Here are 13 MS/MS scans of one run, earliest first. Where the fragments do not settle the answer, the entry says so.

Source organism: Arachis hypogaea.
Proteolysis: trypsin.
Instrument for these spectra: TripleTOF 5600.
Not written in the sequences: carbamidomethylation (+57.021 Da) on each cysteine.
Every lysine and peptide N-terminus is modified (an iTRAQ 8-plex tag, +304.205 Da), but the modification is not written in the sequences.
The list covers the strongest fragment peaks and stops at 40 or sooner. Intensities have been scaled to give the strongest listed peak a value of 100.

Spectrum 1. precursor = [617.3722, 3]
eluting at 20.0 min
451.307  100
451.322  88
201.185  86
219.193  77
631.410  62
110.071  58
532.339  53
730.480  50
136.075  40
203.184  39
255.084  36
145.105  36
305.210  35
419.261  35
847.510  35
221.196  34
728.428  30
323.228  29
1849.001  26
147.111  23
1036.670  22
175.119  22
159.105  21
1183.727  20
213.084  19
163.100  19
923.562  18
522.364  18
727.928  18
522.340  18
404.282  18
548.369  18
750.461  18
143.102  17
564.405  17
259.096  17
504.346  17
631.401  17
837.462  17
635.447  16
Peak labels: 451.322 = y1; 522.364 = y2; 635.447 = y3; 750.461 = y4; 847.510 = y5; 419.261 = b1; 532.339 = b2; 631.410 = b3; 730.480 = b4; 504.346 = a2
Best hit: NLVVVSSPDLAK
Reliability: 0.99
Measured neutral mass: 1849.095 Da

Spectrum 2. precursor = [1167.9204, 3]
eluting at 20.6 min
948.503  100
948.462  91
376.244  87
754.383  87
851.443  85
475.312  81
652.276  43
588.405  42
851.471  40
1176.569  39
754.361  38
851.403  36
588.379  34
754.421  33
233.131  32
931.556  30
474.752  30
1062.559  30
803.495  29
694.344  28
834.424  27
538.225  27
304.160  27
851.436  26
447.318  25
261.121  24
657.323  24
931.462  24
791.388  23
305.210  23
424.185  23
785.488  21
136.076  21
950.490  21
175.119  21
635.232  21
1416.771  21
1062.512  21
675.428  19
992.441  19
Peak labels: 175.119 = y1; 304.160 = y2; 657.323 = y5; 754.383 = y6; 851.436 = y7; 948.503 = y8; 474.752 = y8 2+; 1062.512 = y9; 1176.569 = y10; 376.244 = b1; 475.312 = b2; 588.405 = b3; 675.428 = b4; 803.495 = b5; 931.556 = b6; 834.424 = y7-NH3; 931.462 = y8-NH3; 791.388 = y13-H2O 2+; 785.488 = b5-H2O; 447.318 = a2; 261.121 = int PY; 424.185 = int PYY; 538.225 = int PYYN; 652.276 = int PYYNN; 136.076 = Imm-Y; 305.210 = whole tag
Best hit: AVISQQQNQDLGQGMPYYNNPPPPQQER
Reliability: 0.99
Measured neutral mass: 3500.739 Da

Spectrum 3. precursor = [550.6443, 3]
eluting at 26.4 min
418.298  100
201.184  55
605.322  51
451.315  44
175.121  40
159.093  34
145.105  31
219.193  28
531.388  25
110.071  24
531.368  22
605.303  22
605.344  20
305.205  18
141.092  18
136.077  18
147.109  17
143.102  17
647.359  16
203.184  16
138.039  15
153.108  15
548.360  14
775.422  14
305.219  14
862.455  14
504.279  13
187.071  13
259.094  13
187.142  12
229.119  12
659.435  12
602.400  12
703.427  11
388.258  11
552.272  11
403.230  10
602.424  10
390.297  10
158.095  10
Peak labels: 175.121 = y1; 403.230 = y3; 504.279 = y4; 605.322 = y5; 775.422 = y7; 862.455 = y8; 418.298 = b1; 531.388 = b2; 602.424 = b3; 659.435 = b4; 158.095 = y1-NH3; 390.297 = a1
Best hit: LLAGESGITTIDR
Reliability: 0.99
Measured neutral mass: 1648.911 Da

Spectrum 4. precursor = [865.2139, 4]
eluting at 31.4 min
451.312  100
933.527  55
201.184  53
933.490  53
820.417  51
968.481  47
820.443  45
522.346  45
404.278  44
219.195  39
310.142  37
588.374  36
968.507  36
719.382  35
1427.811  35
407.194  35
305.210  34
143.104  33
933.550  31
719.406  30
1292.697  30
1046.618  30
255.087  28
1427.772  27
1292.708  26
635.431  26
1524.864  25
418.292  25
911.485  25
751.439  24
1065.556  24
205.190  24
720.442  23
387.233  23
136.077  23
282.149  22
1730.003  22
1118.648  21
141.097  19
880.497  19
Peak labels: 451.312 = y1; 522.346 = y2; 635.431 = y3; 1427.811 = y11; 1524.864 = y12; 404.278 = b1; 911.485 = b6; 968.507 = b7; 1065.556 = b8; 282.149 = int PPS; 310.142 = int PPD; 407.194 = int PPPD; 136.077 = Imm-Y
Best hit: VTGFSDGPPPPSYNNVPPPDPSGIELAK
Reliability: 0.90
Measured neutral mass: 3456.826 Da

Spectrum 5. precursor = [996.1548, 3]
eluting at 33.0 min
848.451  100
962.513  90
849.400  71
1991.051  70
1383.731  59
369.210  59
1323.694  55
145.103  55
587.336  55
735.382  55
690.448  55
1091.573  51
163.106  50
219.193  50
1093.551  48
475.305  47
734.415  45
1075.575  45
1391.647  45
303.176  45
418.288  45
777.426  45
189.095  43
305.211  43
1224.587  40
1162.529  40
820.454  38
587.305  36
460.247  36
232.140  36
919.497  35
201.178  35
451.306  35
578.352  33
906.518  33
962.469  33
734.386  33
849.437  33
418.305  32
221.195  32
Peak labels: 303.176 = y2; 587.336 = y5; 734.386 = y6; 849.437 = y7; 962.513 = y8; 1391.647 = y12; 1162.529 = y23 2+; 777.426 = b6; 848.451 = b7; 919.497 = b8; 1093.551 = b10; 1224.587 = b11; 1323.694 = b12; 305.211 = whole tag
Best hit: IGMGGGAASSMVSGQNDAELDFNAVQR
Reliability: 0.99
Measured neutral mass: 2985.443 Da

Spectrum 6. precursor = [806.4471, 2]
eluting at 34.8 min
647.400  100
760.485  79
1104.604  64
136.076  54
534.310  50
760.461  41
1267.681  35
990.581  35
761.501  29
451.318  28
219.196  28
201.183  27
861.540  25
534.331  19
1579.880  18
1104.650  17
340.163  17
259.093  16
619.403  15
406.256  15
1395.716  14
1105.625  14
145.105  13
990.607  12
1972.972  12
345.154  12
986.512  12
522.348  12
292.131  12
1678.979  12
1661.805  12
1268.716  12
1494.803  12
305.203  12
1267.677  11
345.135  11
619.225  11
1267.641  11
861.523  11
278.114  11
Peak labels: 406.256 = b1; 534.310 = b2; 647.400 = b3; 760.485 = b4; 861.540 = b5; 990.581 = b6; 1104.604 = b7; 1267.681 = b8; 1395.716 = b9; 1494.803 = b10; 619.403 = a3; 278.114 = int NY; 136.076 = Imm-Y
Best hit: TQLITENYQVV
Reliability: 0.99
Measured neutral mass: 1610.880 Da

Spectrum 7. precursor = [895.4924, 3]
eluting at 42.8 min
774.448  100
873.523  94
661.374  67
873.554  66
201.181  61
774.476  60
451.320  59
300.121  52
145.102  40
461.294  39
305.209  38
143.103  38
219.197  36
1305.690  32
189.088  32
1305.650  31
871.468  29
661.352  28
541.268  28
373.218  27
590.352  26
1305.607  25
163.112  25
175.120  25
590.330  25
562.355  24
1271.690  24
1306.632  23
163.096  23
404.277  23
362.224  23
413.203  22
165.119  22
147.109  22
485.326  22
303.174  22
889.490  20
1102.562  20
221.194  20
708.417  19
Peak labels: 451.320 = y1; 708.417 = y3; 871.468 = y4; 1271.690 = y8; 461.294 = b2; 590.352 = b3; 661.374 = b4; 774.476 = b5; 873.523 = b6; 562.355 = a3; 889.490 = precursor-H2O 3+; 300.121 = int PSD; 413.203 = int PSDL; 305.209 = whole tag
Best hit: GVEALVPSDLQGLTEYEQK
Reliability: 0.99
Measured neutral mass: 2683.455 Da

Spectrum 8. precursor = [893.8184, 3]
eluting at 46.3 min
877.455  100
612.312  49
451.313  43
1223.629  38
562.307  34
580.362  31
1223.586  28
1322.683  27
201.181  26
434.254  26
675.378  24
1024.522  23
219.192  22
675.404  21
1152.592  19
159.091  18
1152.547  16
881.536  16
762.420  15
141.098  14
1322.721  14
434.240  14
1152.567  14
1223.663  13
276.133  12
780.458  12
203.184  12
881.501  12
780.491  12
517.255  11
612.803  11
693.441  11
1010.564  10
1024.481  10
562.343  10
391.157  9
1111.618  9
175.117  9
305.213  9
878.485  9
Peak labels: 451.313 = y1; 580.362 = y2; 693.441 = y3; 780.491 = y4; 881.536 = y5; 1010.564 = y6; 1111.618 = y7; 434.254 = b1; 562.307 = b2; 675.404 = b3; 762.420 = b4; 877.455 = b5; 1024.522 = b6; 1152.592 = b7; 1223.629 = b8; 1322.683 = b9; 562.343 = y2-H2O; 276.133 = int FQ; 391.157 = int DFQ; 305.213 = whole tag
Best hit: EQLSDFQAVVFTETSLEK
Reliability: 0.99
Measured neutral mass: 2678.433 Da

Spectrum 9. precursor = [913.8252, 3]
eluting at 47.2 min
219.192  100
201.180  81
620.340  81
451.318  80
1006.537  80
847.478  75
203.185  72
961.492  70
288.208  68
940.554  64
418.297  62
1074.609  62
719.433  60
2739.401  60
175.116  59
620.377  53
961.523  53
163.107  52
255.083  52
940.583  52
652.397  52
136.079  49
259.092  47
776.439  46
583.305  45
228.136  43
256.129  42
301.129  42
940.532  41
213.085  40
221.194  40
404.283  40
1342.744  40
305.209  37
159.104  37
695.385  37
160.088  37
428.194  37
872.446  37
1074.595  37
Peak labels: 451.318 = y1; 695.385 = y3; 1006.537 = y6; 719.433 = b4; 776.439 = b5; 847.478 = b6; 961.523 = b7; 1074.609 = b8
Best hit: SLDVGANLFIGNLDPDVDEK
Reliability: 0.90
Measured neutral mass: 2738.454 Da

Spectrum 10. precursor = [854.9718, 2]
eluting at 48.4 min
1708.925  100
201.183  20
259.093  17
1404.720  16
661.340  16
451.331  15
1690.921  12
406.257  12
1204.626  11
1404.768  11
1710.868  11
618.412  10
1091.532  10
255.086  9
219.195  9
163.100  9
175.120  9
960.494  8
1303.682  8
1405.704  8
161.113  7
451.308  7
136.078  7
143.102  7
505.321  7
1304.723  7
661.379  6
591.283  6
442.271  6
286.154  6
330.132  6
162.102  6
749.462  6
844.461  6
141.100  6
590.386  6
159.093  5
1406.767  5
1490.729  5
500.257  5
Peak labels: 175.120 = y1; 661.340 = y5; 960.494 = y8; 1091.532 = y9; 1204.626 = y10; 1303.682 = y11; 406.257 = b1; 505.321 = b2; 618.412 = b3; 749.462 = b4
Best hit: TVLMLADQMINR
Reliability: 0.99
Measured neutral mass: 1707.929 Da

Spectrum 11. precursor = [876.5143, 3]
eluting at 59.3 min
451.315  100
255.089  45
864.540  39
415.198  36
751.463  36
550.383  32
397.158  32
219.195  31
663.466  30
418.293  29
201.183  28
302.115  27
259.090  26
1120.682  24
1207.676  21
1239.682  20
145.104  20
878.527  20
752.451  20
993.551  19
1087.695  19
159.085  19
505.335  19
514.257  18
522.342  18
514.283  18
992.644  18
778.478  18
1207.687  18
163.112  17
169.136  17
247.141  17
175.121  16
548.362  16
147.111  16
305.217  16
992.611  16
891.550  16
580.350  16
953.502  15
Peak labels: 451.315 = y1; 550.383 = y2; 663.466 = y3; 778.478 = y4; 1087.695 = y7; 418.293 = b1; 505.335 = b2; 751.463 = b4; 864.540 = b5; 992.611 = b6; 1207.687 = b8
Best hit: LSVFLQQSFEGPVLDLVK
Reliability: 0.99
Measured neutral mass: 2626.521 Da

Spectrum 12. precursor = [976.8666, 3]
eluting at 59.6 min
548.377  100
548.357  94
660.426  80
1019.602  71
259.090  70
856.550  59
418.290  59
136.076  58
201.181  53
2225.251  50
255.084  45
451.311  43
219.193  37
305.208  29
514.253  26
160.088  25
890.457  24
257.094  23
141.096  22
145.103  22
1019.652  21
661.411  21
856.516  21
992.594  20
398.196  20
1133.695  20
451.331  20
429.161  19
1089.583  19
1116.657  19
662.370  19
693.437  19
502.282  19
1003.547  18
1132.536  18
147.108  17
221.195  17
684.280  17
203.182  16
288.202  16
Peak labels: 451.311 = y1; 548.377 = y2; 418.290 = b1; 662.370 = b3; 1003.547 = b6; 1116.657 = b7; 136.076 = Imm-Y
Best hit: IEDEVLITETGYEVLTASIPK
Reliability: 0.90
Measured neutral mass: 2927.578 Da

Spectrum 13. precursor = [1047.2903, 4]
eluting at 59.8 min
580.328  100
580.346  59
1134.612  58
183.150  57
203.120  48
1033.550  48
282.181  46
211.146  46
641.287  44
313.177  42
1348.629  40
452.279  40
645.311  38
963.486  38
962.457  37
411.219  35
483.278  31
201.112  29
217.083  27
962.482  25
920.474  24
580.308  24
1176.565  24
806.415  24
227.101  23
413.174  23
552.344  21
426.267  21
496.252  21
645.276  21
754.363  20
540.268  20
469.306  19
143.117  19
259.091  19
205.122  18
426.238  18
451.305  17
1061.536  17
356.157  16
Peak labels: 645.311 = y6; 452.279 = b1; 580.346 = b2; 920.474 = b6; 1033.550 = b7; 1134.612 = b8; 217.083 = y2-H2O; 552.344 = a2; 282.181 = int PLA; 540.268 = int PLAEE
Best hit: FQPEGGLTLGSDGILGPITSDLPEEGLDLSEVPLAEES
Reliability: 0.60
Measured neutral mass: 4185.132 Da